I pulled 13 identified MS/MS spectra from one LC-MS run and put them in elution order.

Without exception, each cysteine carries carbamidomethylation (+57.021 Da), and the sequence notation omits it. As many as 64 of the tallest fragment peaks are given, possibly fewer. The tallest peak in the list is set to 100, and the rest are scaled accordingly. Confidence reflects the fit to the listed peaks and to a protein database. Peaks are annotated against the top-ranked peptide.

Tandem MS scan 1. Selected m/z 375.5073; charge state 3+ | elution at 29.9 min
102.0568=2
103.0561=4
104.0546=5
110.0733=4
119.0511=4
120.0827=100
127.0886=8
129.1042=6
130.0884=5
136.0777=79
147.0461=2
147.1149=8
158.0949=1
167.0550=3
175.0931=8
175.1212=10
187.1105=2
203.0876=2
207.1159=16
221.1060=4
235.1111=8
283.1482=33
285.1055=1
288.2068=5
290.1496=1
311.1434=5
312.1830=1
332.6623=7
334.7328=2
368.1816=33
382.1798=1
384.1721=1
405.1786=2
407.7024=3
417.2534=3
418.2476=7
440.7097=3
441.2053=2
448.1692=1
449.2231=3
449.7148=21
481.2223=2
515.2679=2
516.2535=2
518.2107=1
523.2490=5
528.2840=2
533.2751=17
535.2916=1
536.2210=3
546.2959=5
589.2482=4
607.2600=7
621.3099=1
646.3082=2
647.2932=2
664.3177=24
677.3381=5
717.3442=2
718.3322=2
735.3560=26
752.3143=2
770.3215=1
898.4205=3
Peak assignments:
| m/z | ion |
|---|---|
| 136.0777 | imm Y |
| 175.1212 | y1+ |
| 288.2068 | y2+ |
| 104.0546 | imm M |
| 546.2959 | y4+ |
| 677.3381 | y5+ |
| 110.0733 | imm H |
| 449.2231 | y7-CH4SO++ |
| 407.7024 | y6++ |
| 417.2534 | y3+ |
| 481.2223 | y7++ |
| 102.0568 | imm E |
| 528.2840 | y4-H2O+ |
| 448.1692 | b3+ |
| 158.0949 | y1-NH3+ |
| 384.1721 | b3-CH4SO+ |
Proposed peptide: YM(+15.99)HMEELR
Conf.: near certain, 99%

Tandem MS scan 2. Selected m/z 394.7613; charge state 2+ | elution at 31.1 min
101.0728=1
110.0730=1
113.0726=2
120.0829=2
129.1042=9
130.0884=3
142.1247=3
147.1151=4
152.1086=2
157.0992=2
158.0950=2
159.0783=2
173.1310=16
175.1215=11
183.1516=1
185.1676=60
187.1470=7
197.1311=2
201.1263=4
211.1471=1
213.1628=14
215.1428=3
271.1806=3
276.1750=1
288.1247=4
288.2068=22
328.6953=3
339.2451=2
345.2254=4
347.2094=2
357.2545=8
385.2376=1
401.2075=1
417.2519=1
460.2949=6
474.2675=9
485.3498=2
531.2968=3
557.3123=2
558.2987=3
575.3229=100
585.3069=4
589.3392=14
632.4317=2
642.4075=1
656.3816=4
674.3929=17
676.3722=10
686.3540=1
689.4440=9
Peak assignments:
| m/z | ion |
|---|---|
| 689.4440 | y6+ |
| 129.1042 | a2+ |
| 357.2545 | y3+ |
| 147.1151 | y1+ |
| 345.2254 | y6++ |
| 130.0884 | y1-NH3+ |
| 120.0829 | imm F |
| 157.0992 | b2+ |
| 485.3498 | y4+ |
| 339.2451 | y3-H2O+ |
| 276.1750 | a3+ |
| 642.4075 | b6+ |
Proposed peptide: VGFKPIK
Conf.: very likely, 90%

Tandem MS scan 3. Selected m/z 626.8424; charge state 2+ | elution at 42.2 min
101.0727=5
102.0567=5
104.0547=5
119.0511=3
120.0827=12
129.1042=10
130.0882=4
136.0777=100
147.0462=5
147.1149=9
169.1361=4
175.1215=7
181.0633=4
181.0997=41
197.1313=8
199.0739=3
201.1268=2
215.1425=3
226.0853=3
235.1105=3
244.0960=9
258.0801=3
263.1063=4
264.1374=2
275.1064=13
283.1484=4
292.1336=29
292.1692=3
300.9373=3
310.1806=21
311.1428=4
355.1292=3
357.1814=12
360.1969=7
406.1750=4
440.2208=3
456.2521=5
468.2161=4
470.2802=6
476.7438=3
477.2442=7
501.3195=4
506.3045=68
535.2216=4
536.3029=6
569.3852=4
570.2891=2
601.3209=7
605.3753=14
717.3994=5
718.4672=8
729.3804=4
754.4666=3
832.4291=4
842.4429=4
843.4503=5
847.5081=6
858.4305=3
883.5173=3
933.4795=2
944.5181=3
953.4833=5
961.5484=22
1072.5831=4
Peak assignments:
| m/z | ion |
|---|---|
| 136.0777 | imm Y |
| 506.3045 | y4+ |
| 292.1336 | b2+ |
| 961.5484 | y8+ |
| 310.1806 | y2+ |
| 605.3753 | y5+ |
| 275.1064 | b2-NH3+ |
| 357.1814 | int. NEI |
| 129.1042 | y1-H2O+ |
| 244.0960 | int. NE |
| 147.1149 | y1+ |
| 718.4672 | y6+ |
| 197.1313 | int. VP |
| 360.1969 | int. PVY |
| 847.5081 | y7+ |
| 536.3029 | y9-H2O++ |
| 101.0727 | imm Q |
| 456.2521 | int. NEIV |
| 102.0567 | imm E |
| 1072.5831 | y9-NH3+ |
| 169.1361 | int. VP-CO |
| 535.2216 | b4+ |
| 130.0882 | y1-NH3+ |
| 406.1750 | b3+ |
| 226.0853 | int. NE-H2O |
| 944.5181 | y8-NH3+ |
| 292.1692 | y2-H2O+ |
| 264.1374 | a2+ |
Proposed peptide: YQNEIVPVYK
Conf.: near certain, 99%

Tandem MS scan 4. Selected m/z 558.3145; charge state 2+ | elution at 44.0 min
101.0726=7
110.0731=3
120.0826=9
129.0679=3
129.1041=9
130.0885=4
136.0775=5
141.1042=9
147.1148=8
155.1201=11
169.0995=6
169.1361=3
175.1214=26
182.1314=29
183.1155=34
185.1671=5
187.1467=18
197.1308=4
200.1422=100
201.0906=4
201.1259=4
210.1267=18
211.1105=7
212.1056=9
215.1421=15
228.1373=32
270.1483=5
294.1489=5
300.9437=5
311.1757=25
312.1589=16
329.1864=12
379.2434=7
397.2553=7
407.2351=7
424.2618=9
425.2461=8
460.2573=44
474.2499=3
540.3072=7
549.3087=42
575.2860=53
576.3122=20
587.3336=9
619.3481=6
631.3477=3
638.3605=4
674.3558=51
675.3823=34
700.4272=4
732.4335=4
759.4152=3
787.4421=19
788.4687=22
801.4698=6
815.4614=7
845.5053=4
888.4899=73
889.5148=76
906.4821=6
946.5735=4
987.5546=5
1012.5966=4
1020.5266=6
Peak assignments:
| m/z | ion |
|---|---|
| 200.1422 | a2+ |
| 888.4899 | y8+ |
| 575.2860 | y5+ |
| 674.3558 | y6+ |
| 460.2573 | y4+ |
| 549.3087 | precursor-H2O++ |
| 183.1155 | int. VT-H2O |
| 228.1373 | b2+ |
| 175.1214 | y1+ |
| 311.1757 | b3-H2O+ |
| 787.4421 | y7+ |
| 187.1467 | int. TL-CO |
| 210.1267 | b2-H2O+ |
| 312.1589 | b3-NH3+ |
| 215.1421 | int. TL |
| 329.1864 | b3+ |
| 424.2618 | b4-H2O+ |
| 425.2461 | b4-NH3+ |
| 211.1105 | b2-NH3+ |
| 101.0726 | a1+ |
| 987.5546 | y9+ |
| 201.1259 | int. VT |
| 638.3605 | b6-H2O+ |
| 197.1308 | int. TL-H2O |
Proposed peptide: QVTLVDGLDR
Conf.: near certain, 99%

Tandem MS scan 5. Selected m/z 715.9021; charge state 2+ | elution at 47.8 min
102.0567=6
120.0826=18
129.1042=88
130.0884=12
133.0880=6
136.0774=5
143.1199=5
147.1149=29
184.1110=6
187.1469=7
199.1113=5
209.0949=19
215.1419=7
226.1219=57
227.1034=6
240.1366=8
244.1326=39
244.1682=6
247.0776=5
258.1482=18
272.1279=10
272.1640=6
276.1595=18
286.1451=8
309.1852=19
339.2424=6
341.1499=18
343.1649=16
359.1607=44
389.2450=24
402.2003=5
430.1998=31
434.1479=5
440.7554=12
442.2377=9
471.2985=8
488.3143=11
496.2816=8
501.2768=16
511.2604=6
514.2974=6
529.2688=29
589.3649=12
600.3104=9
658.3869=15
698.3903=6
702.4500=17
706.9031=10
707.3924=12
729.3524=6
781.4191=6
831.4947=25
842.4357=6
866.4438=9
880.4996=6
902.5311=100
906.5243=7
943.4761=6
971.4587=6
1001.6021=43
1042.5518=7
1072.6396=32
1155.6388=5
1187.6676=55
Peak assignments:
| m/z | ion |
|---|---|
| 902.5311 | y8+ |
| 129.1042 | y1-H2O+ |
| 226.1219 | b2-H2O+ |
| 1187.6676 | y11+ |
| 359.1607 | b3+ |
| 1001.6021 | y9+ |
| 244.1326 | b2+ |
| 1072.6396 | y10+ |
| 430.1998 | b4+ |
| 147.1149 | y1+ |
| 529.2688 | b5+ |
| 831.4947 | y7+ |
| 389.2450 | y3+ |
| 341.1499 | b3-H2O+ |
| 276.1595 | y2+ |
| 258.1482 | y2-H2O+ |
| 702.4500 | y6+ |
| 501.2768 | a5+ |
| 658.3869 | y12++ |
| 589.3649 | y5+ |
| 130.0884 | y1-NH3+ |
| 707.3924 | precursor-NH3++ |
| 488.3143 | y4+ |
| 600.3104 | b6+ |
| 286.1451 | int. DAV |
| 215.1419 | int. LT |
| 1042.5518 | b10+ |
| 187.1469 | int. LT-CO |
| 511.2604 | b5-H2O+ |
| 729.3524 | b7+ |
| 102.0567 | imm E |
| 842.4357 | b8+ |
| 227.1034 | b2-NH3+ |
| 1155.6388 | b11+ |
Proposed peptide: DKDAVAELTVLEK
Conf.: near certain, 99%

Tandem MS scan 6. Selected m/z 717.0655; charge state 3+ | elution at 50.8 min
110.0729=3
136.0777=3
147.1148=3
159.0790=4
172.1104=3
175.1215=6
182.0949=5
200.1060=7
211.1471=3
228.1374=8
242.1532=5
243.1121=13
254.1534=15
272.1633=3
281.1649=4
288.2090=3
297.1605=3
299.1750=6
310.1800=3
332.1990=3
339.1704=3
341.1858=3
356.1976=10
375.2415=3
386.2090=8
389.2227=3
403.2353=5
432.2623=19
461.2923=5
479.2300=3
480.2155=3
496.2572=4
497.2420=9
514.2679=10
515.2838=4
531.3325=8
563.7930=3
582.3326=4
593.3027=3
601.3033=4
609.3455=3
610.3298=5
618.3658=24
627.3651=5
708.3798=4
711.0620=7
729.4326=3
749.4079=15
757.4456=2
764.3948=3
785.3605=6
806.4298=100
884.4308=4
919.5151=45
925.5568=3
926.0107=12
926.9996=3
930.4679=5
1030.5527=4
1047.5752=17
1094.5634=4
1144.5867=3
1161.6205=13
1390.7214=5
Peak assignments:
| m/z | ion |
|---|---|
| 926.0107 | y17++ |
| 711.0620 | precursor-H2O+++ |
| 200.1060 | b2+ |
| 785.3605 | y7+ |
| 299.1750 | b3+ |
| 182.0949 | b2-H2O+ |
| 1390.7214 | y13+ |
| 1094.5634 | y10+ |
| 884.4308 | y8+ |
| 281.1649 | b3-H2O+ |
| 110.0729 | imm H |
| 172.1104 | a2+ |
| 310.1800 | y2+ |
| 136.0777 | imm Y |
| 764.3948 | y14++ |
| 147.1148 | y1+ |
Proposed peptide: QAVPLIHPQAPLVGTGMEYK
Conf.: very likely, 90%
Probably co-isolated: AGIFITVEGPDGAGK, 2+, precursor 716.39. Ions: b3+ 242.1532, y4+ 332.1990, b4+ 389.2227, y7+ 601.3033, y10+ 930.4679

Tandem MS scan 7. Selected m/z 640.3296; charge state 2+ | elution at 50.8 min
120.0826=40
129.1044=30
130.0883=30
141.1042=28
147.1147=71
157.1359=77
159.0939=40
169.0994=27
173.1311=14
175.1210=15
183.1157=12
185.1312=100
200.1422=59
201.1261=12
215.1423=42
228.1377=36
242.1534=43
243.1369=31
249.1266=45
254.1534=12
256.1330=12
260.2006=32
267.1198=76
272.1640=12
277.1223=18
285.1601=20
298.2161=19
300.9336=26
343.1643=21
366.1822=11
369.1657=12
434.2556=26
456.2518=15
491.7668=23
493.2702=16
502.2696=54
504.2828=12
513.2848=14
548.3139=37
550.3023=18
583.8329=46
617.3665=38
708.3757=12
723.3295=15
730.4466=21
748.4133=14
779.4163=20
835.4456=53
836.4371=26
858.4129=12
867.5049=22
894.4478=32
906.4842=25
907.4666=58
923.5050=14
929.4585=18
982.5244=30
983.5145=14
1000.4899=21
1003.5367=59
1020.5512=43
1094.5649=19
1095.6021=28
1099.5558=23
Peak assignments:
| m/z | ion |
|---|---|
| 1003.5367 | y9+ |
| 502.2696 | y9++ |
| 835.4456 | y7+ |
| 249.1266 | a2+ |
| 120.0826 | imm F |
| 617.3665 | y5+ |
| 906.4842 | y8+ |
| 277.1223 | b2+ |
| 493.2702 | y9-H2O++ |
| 175.1210 | y1+ |
| 748.4133 | y6+ |
| 256.1330 | int. PAS |
| 504.2828 | y4+ |
Proposed peptide: FEPASMLEVTR
Conf.: near certain, 99%
Probably co-isolated: IALDHIDEIIK, 2+, precursor 640.38. Ions: y1+ 147.1147, b2+ 185.1312, y2+ 260.2006, b3+ 298.2161, b5+ 550.3023, y6+ 730.4466, y7+ 867.5049, b8+ 907.4666, b9+ 1020.5512

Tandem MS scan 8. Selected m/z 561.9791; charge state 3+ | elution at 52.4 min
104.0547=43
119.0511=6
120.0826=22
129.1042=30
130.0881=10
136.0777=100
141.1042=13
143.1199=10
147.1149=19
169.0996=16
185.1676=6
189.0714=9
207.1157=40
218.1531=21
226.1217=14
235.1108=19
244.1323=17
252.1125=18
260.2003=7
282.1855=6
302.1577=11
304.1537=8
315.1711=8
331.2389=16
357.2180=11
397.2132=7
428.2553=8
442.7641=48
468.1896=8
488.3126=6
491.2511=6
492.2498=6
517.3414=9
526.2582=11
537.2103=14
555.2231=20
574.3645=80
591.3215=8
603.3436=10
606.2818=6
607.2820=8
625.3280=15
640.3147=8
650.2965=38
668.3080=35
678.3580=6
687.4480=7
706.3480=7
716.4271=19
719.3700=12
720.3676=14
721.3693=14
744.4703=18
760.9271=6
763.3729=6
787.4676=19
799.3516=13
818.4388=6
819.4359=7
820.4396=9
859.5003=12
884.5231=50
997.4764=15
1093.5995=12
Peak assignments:
| m/z | ion |
|---|---|
| 136.0777 | imm Y |
| 574.3645 | y6+ |
| 207.1157 | a2+ |
| 129.1042 | y1-H2O+ |
| 120.0826 | imm F |
| 218.1531 | y2+ |
| 147.1149 | y1+ |
| 235.1108 | b2+ |
| 744.4703 | y8+ |
| 244.1323 | int. GSV |
| 331.2389 | y3+ |
| 997.4764 | b9+ |
| 226.1217 | int. GSV-H2O |
| 1093.5995 | y11+ |
| 859.5003 | y9+ |
| 357.2180 | int. DKI |
| 130.0881 | y1-NH3+ |
| 517.3414 | y5+ |
| 428.2553 | int. ADKI |
| 315.1711 | int. ADK |
| 591.3215 | b5+ |
| 687.4480 | y7+ |
| 760.9271 | y15++ |
| 678.3580 | b6+ |
Proposed peptide: YADKISFDGLGSVIAK
Conf.: near certain, 99%
Probably co-isolated: NHSESLMPAIDEVIK, 3+, precursor 561.63. Ions: b2+ 252.1125, y2+ 260.2003, b4+ 468.1896, y4+ 488.3126, b5+ 555.2231, y5+ 603.3436, b6+ 668.3080, y6+ 716.4271, y7+ 787.4676, b7+ 799.3516, y8+ 884.5231

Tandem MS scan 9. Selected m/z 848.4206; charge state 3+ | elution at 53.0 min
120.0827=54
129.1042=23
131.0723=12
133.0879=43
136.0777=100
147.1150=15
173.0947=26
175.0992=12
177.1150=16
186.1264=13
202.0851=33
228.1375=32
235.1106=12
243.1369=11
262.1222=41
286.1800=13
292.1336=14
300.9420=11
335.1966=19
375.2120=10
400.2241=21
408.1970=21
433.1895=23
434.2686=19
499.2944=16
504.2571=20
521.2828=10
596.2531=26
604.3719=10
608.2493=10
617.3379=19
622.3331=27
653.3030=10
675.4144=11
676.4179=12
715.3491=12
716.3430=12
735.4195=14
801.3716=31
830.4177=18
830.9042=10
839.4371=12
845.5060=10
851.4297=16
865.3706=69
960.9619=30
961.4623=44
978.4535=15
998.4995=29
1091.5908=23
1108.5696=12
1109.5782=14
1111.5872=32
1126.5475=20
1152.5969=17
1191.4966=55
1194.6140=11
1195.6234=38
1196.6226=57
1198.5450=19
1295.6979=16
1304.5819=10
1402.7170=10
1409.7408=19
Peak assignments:
| m/z | ion |
|---|---|
| 136.0777 | imm Y |
| 865.3706 | y7+ |
| 120.0827 | imm F |
| 1111.5872 | b10+ |
| 801.3716 | y7-CH4SO+ |
| 998.4995 | b9+ |
| 433.1895 | y7++ |
| 129.1042 | y1-H2O+ |
| 1198.5450 | y10+ |
| 851.4297 | b8+ |
| 978.4535 | y8+ |
| 147.1150 | y1+ |
| 292.1336 | int. YAG |
| 1402.7170 | b13+ |
Proposed peptide: FLHPNGNAFIYAGYLPEEDTM(+15.99)K
Conf.: very likely, 90%
Probably co-isolated: TAINVSDSMVAGIVTSK, 2+, precursor 846.96. Ions: b2+ 173.0947, b3+ 286.1800, y3+ 335.1966, b4+ 400.2241, y4+ 434.2686, b5+ 499.2944, y6+ 604.3719, y7+ 675.4144, y12+ 1194.6140

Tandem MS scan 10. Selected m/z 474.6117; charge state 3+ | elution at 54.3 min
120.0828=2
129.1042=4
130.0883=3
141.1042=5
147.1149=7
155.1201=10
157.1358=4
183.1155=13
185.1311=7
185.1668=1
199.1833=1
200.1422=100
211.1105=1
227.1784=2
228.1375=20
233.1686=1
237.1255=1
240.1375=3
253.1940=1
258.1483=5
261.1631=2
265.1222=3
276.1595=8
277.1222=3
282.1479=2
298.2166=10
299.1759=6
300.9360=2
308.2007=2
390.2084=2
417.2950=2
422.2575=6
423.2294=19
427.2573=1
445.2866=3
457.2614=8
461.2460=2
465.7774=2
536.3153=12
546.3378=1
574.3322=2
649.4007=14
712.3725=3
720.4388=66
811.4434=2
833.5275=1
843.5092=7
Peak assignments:
| m/z | ion |
|---|---|
| 147.1149 | y1+ |
| 299.1759 | y5++ |
| 129.1042 | y1-H2O+ |
| 712.3725 | y6+ |
| 130.0883 | y1-NH3+ |
| 811.4434 | y7+ |
| 427.2573 | b4+ |
Proposed peptide: EAILALVDDVHVK
Conf.: very likely, 90%
Probably co-isolated: NIALLFEK, 2+, precursor 474.29. Ions: b2+ 228.1375, y2+ 276.1595, y3+ 423.2294, y4+ 536.3153, y5+ 649.4007, y6+ 720.4388, y7+ 833.5275

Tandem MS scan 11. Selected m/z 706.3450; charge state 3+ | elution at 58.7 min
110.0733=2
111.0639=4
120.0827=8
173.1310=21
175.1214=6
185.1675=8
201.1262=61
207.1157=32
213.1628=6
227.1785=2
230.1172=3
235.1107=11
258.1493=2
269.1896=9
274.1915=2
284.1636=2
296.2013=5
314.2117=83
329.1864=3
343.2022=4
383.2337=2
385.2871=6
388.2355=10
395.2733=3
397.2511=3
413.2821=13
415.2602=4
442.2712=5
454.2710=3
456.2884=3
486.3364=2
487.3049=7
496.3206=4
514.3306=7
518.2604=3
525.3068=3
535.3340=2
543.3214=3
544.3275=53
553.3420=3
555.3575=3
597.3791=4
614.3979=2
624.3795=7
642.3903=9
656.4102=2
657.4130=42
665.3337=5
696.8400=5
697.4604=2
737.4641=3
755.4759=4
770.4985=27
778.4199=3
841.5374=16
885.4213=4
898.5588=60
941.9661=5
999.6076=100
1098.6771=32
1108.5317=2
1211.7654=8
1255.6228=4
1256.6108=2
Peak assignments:
| m/z | ion |
|---|---|
| 207.1157 | a2+ |
| 235.1107 | b2+ |
| 120.0827 | imm F |
| 941.9661 | y15++ |
| 696.8400 | y11++ |
| 665.3337 | y5+ |
| 885.4213 | y14++ |
| 1255.6228 | y10+ |
| 518.2604 | y4+ |
| 778.4199 | y6+ |
| 258.1493 | y2-H2O+ |
| 110.0733 | imm H |
| 1108.5317 | y9+ |
Proposed peptide: SFLDVYHFDSQLFNQEK
Conf.: very likely, 90%

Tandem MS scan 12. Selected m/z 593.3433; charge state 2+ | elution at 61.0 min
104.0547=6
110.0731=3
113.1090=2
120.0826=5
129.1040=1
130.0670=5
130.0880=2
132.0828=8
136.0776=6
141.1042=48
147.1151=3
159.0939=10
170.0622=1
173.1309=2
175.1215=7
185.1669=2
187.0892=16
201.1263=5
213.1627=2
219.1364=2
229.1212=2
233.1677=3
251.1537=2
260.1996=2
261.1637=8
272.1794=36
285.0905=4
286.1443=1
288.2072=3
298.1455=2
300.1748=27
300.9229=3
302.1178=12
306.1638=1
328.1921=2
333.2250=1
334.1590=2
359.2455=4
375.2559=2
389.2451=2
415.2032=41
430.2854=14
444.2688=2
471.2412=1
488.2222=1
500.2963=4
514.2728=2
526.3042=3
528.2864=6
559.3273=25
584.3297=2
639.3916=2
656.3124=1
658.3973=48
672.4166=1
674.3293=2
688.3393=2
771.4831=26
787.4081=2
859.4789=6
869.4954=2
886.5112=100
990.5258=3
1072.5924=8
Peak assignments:
| m/z | ion |
|---|---|
| 886.5112 | y8+ |
| 658.3973 | y6+ |
| 415.2032 | b3+ |
| 272.1794 | a2+ |
| 300.1748 | b2+ |
| 771.4831 | y7+ |
| 559.3273 | y5+ |
| 430.2854 | y4+ |
| 302.1178 | int. WD |
| 159.0939 | imm W |
| 1072.5924 | y9+ |
| 175.1215 | y1+ |
| 528.2864 | b4+ |
| 201.1263 | int. DI-CO |
| 359.2455 | y3+ |
| 500.2963 | a4+ |
| 288.2072 | y2+ |
| 185.1669 | int. IV-CO |
| 514.2728 | int. WDIV |
| 213.1627 | int. IV |
| 229.1212 | int. DI |
| 328.1921 | int. DIV |
Proposed peptide: LWDIVEAALR
Conf.: near certain, 99%

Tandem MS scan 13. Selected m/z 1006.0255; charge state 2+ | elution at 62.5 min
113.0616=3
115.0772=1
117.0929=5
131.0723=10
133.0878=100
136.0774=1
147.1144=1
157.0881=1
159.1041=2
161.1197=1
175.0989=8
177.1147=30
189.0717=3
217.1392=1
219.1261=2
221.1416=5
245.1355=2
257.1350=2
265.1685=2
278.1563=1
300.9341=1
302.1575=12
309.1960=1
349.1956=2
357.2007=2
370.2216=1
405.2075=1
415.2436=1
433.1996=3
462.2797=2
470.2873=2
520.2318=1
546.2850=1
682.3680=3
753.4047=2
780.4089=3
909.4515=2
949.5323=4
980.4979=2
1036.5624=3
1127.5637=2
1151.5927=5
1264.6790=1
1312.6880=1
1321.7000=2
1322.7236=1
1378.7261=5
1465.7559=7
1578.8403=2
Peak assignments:
| m/z | ion |
|---|---|
| 302.1575 | b3+ |
| 1465.7559 | y15+ |
| 1378.7261 | y14+ |
| 1151.5927 | y11+ |
| 949.5323 | y9+ |
| 1036.5624 | y10+ |
| 433.1996 | b4+ |
| 189.0717 | b2+ |
| 682.3680 | y6+ |
| 753.4047 | y7+ |
| 1321.7000 | y13+ |
| 1578.8403 | y16+ |
| 349.1956 | y3+ |
| 462.2797 | y4+ |
| 1264.6790 | y12+ |
| 278.1563 | y2+ |
| 405.2075 | a4+ |
| 546.2850 | b5+ |
| 136.0774 | imm Y |
| 147.1144 | y1+ |
Proposed peptide: GMLMLSGGIDSPVAGYLAMK
Conf.: near certain, 99%

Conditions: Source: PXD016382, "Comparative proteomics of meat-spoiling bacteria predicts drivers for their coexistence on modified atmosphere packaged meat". Sample conditions: material: bacterial cells; medium: meat simulation medium; time: exponential growth phase. Proteolytic enzyme: trypsin. Instrument: Q Exactive HF-X, HCD.